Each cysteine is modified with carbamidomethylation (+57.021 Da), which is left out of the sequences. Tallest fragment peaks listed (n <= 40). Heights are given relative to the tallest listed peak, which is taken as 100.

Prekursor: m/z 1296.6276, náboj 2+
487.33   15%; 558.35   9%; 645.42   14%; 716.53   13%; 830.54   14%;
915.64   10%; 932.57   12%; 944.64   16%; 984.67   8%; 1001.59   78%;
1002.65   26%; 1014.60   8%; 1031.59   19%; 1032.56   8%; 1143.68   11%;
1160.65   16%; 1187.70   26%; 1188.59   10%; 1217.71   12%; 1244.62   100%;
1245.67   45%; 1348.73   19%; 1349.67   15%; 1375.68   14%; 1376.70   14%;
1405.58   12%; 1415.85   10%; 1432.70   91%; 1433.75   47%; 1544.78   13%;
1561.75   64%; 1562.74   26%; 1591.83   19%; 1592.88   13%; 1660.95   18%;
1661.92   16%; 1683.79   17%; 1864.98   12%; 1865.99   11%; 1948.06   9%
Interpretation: NVVALACGFVEGMGWGNNASAAIQR - 0.99
PTMs: only the fixed ones; Calculated mass: 2591.2373 Da; Precursor error: +1.3 ppm; Intensity explained: 96%; Backbone bonds with an ion: 14 of 24; Protein: Glycerol-3-phosphate dehydrogenase [NAD(+)] 2, mitochondrial (GPD2, P41911); Residues: 295-319; Species: Saccharomyces cerevisiae; Measured neutral mass: 2591.241 Da; Order taken from the database: N1-C7, G8-F9, A22-R25
Ions assigned: 1244.62 = y12 | 1432.70 = y14 | 1001.59 = y10 | 1561.75 = y15 | 1433.75 = y14 isotope | 1245.67 = y12 isotope | 1002.65 = y10 isotope | 1187.70 = y11 | 1562.74 = y15 isotope | 1591.83 = b15 | 1348.73 = b13 | 1031.59 = b10 | 1660.95 = y16 | 944.64 = y9 | 1160.65 = b11 | 1661.92 = y16 isotope | 1349.67 = b13 isotope | 487.33 = y4 | 1375.68 = y13 | 830.54 = y8 | 645.42 = y6 | 1376.70 = y13 isotope | 1592.88 = b15 isotope | 1544.78 = y15-NH3 | 716.53 = y7 | 1217.71 = b12 | 1405.58 = b14 | 1864.98 = y18 | 932.57 = b9 | 1143.68 = b11-NH3 | 1865.99 = y18 isotope | 915.64 = b9-NH3 | 1188.59 = y11 isotope | 1948.06 = b19 | 558.35 = y5 | 1032.56 = b10 isotope | 1014.60 = b10-NH3

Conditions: Species sampled: Saccharomyces cerevisiae. Sample conditions: material: cells; medium: synthetic complete medium (SILAC light/heavy); time: early logarithmic phase. Digestion protease: trypsin. Fragment spectra were generated by CID and measured on LTQ Orbitrap Velos. Fragment tolerance: 0.5 m/z.